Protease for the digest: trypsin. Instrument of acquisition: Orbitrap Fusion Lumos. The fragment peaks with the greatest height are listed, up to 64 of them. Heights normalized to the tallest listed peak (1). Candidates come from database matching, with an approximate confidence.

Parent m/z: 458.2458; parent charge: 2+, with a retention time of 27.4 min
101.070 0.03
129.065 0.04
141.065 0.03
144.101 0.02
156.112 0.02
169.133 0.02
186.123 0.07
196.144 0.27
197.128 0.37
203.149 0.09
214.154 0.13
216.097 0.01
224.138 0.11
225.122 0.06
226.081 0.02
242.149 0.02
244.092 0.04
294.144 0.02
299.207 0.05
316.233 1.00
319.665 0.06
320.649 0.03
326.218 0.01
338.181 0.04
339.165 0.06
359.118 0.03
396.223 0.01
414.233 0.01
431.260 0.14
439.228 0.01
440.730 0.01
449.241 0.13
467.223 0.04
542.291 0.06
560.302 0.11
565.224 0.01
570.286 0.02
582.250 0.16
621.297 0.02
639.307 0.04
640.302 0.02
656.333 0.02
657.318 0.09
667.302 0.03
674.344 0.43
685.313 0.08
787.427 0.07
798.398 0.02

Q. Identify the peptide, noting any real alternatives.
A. QLNEDLR(me2)
Certainty: good

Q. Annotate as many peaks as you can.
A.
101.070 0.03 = a1
129.065 0.04 = ?
141.065 0.03 = ?
144.101 0.02 = ?
156.112 0.02 = ?
169.133 0.02 = ?
186.123 0.07 = y1-17
196.144 0.27 = ?
197.128 0.37 = ?
203.149 0.09 = y1
214.154 0.13 = a2
216.097 0.01 = NE-28 internal
224.138 0.11 = b2-18
225.122 0.06 = b2-17
226.081 0.02 = NE-18 internal
242.149 0.02 = b2
244.092 0.04 = NE internal
294.144 0.02 = ?
299.207 0.05 = y2-17
316.233 1.00 = y2
319.665 0.06 = ?
320.649 0.03 = ?
326.218 0.01 = ?
338.181 0.04 = b3-18
339.165 0.06 = b3-17
359.118 0.03 = NED internal
396.223 0.01 = ?
414.233 0.01 = y3-17
431.260 0.14 = y3
439.228 0.01 = ?
440.730 0.01 = ?
449.241 0.13 = precursor-18^2+
467.223 0.04 = b4-18
542.291 0.06 = y4-18
560.302 0.11 = y4
565.224 0.01 = ?
570.286 0.02 = ?
582.250 0.16 = b5-18
621.297 0.02 = ?
639.307 0.04 = ?
640.302 0.02 = ?
656.333 0.02 = y5-18
657.318 0.09 = y5-17
667.302 0.03 = ?
674.344 0.43 = y5
685.313 0.08 = ?
787.427 0.07 = y6
798.398 0.02 = ?

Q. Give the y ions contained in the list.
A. y1, y2, y3, y4, y5 and y6.

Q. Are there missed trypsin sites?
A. There are none.

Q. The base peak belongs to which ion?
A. The signal at m/z 316.233 corresponds to y2, namely the last 2 residues (LR), charge 1+.

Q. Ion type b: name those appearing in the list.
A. b2.